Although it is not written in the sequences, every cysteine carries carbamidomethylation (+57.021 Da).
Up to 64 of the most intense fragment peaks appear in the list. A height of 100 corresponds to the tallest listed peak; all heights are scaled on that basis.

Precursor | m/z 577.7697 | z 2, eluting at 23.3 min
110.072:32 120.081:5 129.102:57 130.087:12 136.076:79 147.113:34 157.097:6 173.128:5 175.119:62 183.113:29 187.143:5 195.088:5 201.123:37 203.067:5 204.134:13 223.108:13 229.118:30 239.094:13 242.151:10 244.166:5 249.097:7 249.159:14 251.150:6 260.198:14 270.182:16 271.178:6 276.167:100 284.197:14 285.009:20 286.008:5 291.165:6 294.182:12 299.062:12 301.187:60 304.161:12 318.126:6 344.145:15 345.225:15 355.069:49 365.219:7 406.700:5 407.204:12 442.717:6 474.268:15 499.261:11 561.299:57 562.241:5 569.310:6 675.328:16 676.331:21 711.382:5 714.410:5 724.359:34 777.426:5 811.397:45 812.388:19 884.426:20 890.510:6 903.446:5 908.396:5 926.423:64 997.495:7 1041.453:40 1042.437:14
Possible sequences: {"LDDSYSEAVR": "99%"}
Precursor error: -0.2 ppm; Bonds covered: 8 of 9; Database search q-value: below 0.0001; Protein match: Kinectin (KTN1, Q86UP2)
Peak assignments: y1 at 175.119, y3 at 345.225, y4 at 474.268, y5 at 561.299, y6 at 724.359, y7 at 811.397, y8 at 926.423, y9 at 1041.453, b2 at 229.118, b3 at 344.145, a2 at 201.123, imm. Y at 136.076

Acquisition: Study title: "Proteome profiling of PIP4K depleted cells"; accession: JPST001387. organism=Homo sapiens. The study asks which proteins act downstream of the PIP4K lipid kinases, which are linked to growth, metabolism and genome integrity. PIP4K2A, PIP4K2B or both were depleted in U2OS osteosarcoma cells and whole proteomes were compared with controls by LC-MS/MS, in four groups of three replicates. Experimental condition: strain: U2OS; material: cells. The digesting enzyme was trypsin. MS used: Q Exactive.